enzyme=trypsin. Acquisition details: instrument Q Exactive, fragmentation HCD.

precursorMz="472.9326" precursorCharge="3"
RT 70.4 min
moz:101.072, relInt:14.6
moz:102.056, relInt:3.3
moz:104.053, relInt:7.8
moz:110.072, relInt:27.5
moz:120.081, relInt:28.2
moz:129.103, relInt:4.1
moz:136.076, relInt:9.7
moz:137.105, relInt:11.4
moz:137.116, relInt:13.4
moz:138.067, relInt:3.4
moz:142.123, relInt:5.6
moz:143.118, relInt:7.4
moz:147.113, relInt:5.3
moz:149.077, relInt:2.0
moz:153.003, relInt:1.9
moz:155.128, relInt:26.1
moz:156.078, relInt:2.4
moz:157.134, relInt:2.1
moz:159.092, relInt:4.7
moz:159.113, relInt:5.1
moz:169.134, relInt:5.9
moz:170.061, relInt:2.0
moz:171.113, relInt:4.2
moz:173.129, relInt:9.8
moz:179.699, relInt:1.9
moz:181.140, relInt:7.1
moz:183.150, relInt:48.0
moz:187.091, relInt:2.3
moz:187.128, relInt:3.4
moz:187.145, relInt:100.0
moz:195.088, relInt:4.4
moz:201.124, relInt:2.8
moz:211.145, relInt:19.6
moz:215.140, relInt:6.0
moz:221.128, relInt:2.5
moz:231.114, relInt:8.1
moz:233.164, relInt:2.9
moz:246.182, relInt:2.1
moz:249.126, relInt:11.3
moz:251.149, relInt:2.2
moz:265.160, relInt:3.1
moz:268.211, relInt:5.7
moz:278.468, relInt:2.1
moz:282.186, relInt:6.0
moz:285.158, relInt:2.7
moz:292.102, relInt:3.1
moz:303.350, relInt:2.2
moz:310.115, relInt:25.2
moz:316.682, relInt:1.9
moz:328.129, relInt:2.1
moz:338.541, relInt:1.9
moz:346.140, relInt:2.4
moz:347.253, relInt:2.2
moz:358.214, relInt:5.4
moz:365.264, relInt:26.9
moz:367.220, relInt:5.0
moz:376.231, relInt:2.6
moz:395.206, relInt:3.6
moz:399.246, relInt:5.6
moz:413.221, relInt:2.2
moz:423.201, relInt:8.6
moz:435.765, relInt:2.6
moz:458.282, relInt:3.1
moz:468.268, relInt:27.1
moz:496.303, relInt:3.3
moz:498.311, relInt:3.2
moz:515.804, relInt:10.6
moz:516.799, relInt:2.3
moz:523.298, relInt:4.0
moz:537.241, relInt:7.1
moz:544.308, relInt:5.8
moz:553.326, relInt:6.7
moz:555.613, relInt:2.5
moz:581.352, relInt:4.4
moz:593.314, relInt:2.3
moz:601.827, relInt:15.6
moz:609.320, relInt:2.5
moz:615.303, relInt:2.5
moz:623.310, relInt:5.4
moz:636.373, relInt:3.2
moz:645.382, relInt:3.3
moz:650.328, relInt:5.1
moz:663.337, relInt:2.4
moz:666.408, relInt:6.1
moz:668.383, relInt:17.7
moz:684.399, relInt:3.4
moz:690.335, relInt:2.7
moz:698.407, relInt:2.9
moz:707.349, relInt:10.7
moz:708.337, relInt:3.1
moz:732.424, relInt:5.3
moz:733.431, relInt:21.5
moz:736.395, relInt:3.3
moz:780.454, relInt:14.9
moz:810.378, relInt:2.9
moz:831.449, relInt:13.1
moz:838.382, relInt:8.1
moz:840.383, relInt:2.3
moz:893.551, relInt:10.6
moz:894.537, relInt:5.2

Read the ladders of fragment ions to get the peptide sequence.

The precursor is at m/z 472.9326, its charge is 3+, and its neutral mass is 1415.776 Da.

From a start of water plus a proton (19.018), the y ions read from the C-terminal end:
y1 155.128: +136.110 = K(+8.01)
y2 268.211: +113.083 = L/I
y3 365.264: +97.053 = P
y4 496.303: +131.039 = M
y5 553.326: +57.023 = G
y6 666.408: +113.082 = L/I
y7 780.454: +114.046 = N
y8 893.551: +113.097 = L/I
The gap from the last y ion to the whole peptide (MH+) is 523.23, which corresponds to an open gap

Reading, N- to C-terminus: [523.23]LNLGMPLK[Label:13C(6)15N(2)] (unresolved stretches are given as masses). Mass does not tell L from I, so L stands for either.

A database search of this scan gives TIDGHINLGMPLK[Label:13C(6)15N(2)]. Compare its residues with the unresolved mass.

Gap 523.23 -> TIDGH (523.239)
Total: 1415.769 Da calculated, 1415.776 Da from the precursor.

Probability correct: 99%
Peaks accounted for:
mz,ion
155.128,y1+
268.211,y2+
365.264,y3+
496.303,y4+
553.326,y5+
666.408,y6+
780.454,y7+
893.551,y8+
515.804,y9++
544.308,y10++
601.827,y11++
215.140,b2+
137.116,y1-H2O+
347.253,y3-H2O+
593.314,y11-NH3++
623.310,b12-NH3++
187.145,a2+
285.158,NLG internal
310.115,DGH internal
423.201,IDGH internal
104.053,imm M
110.072,imm H